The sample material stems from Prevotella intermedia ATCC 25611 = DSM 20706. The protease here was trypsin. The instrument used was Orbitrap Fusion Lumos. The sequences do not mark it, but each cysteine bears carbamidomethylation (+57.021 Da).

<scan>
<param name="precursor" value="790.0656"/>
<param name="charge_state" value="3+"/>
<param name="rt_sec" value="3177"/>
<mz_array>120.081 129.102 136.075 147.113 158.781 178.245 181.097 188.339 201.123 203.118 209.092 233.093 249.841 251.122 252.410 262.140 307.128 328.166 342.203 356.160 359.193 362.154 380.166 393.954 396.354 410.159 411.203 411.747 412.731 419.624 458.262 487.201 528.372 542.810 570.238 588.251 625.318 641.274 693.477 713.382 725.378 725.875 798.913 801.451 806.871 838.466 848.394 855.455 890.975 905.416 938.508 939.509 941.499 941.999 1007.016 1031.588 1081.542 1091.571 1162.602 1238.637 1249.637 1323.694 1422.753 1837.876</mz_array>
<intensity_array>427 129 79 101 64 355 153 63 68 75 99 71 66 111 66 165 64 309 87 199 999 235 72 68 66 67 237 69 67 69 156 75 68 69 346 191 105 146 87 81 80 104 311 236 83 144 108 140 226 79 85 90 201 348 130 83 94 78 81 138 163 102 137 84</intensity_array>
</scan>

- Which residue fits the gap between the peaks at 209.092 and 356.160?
  The distance between the peaks is 147.068, which fits the residue mass of phenylalanine (F), 147.068.

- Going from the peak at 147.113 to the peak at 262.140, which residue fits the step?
  Observed 115.027, residue mass 115.027, matched to aspartate (D).

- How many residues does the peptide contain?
  21 residues.

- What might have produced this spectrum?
  [Gln->pyro-Glu]-QPFMTALFTVSSHHPFVVPDK
Reliability: very strong

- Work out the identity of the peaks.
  {"147.113": "y1", "262.140": "y2", "359.193": "y3", "458.262": "y4", "801.451": "y7", "938.508": "y8", "1162.602": "y10", "1249.637": "y11", "625.318": "y11²⁺", "725.378": "y13²⁺", "798.913": "y14²⁺", "855.455": "y15²⁺", "890.975": "y16²⁺", "941.499": "y17²⁺", "1007.016": "y18²⁺", "209.092": "b2", "356.160": "b3", "487.201": "b4", "588.251": "b5", "129.102": "y1-H2O", "570.238": "b5-H2O", "641.274": "b6-H2O", "181.097": "a2", "328.166": "a3", "201.123": "internal TV", "233.093": "internal MT", "362.154": "internal FMT-H2O", "380.166": "internal FMT", "120.081": "imm(F)", "725.875": "y13²⁺ M+1", "939.509": "y8 M+1", "941.999": "y17²⁺ M+1"}